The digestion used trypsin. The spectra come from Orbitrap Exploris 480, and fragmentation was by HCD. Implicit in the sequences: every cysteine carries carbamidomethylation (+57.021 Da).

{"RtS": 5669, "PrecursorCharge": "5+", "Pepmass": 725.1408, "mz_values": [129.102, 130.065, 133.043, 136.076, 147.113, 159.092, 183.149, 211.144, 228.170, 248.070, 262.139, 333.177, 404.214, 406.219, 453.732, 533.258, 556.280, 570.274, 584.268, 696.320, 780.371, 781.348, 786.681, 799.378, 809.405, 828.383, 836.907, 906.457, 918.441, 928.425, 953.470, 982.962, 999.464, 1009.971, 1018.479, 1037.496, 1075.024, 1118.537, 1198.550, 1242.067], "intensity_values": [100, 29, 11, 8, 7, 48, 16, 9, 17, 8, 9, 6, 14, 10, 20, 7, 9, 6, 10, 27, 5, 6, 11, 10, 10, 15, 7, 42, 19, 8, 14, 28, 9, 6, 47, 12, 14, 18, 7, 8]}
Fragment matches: y1-H2O 129.102, imm W 159.092, y17 2+ 1018.479, y8 906.457, y16 2+ 982.962, y6 696.320, y8 2+ 453.732, y15 2+ 918.441, y19 2+ 1118.537, b2 228.170, y21 3+ 828.383, b10 953.470, y4 404.214, y18 2+ 1075.024, y9 1037.496, imm C(cam) 133.043, y7 809.405, y20 3+ 799.378, y2 262.139, b2-NH3 211.144, y21 2+ 1242.067, y24 3+ 928.425, int SC 248.070, imm Y 136.076, y20 2+ 1198.550, y5 533.258, y14 2+ 836.907, y1 147.113, y3 333.177, y17-NH3 2+ 1009.971, b11 2+ 570.274, y13 2+ 780.371
Putative peptide: KVPTSNT[-18.0106]EGGWSCSLAEYIRHNDMPIYEAADK (prob. 25%); else KVPT[-18.0106]SNTEGGWSCSLAEYIRHNDMPIYEAADK (prob. 25%); else KVPTS[-18.0106]NTEGGWSCSLAEYIRHNDMPIYEAADK (prob. 20%); else KVPTSNTE[-18.0106]GGWSCSLAEYIRHNDMPIYEAADK (prob. 15%)
Too few site-determining ions to place the modification firmly.